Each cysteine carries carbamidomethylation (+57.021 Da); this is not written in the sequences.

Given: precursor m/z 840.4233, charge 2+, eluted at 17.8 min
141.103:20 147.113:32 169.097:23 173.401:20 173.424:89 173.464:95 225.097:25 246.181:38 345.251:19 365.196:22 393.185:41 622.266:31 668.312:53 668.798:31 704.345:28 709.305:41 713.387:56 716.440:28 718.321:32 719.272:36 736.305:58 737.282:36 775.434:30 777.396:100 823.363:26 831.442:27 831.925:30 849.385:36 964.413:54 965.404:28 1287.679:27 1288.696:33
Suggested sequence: (+26)-AASHNDNLDKNEVVK
Confidence: fairly confident, 85%
Alternative assignments: none found
PTMs: an acetaldehyde adduct on the N-terminus | Monoisotopic mass: 1678.8275 Da | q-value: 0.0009 | Taxon: Fusobacterium nucleatum | Precursor neutral mass: 1678.832 Da
Marked peaks: 141.103 [a2], 147.113 [y1], 169.097 [b2], 225.097 [int. SH], 246.181 [y2], 345.251 [y3], 365.196 [a4], 393.185 [b4], 622.266 [b6], 668.312 [b12^2+], 704.345 [y12-17^2+], 716.440 [y6], 719.272 [b7-17], 736.305 [b7], 831.442 [y7], 849.385 [b8], 964.413 [b9], 1287.679 [y11]

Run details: The biological source of the sample is Fusobacterium nucleatum subsp. nucleatum ATCC 23726. Conditions of this sample: strain: ATCC 23726. Enzymatic digestion was performed using trypsin. MS instrument: Orbitrap Fusion | fragmentation: HCD.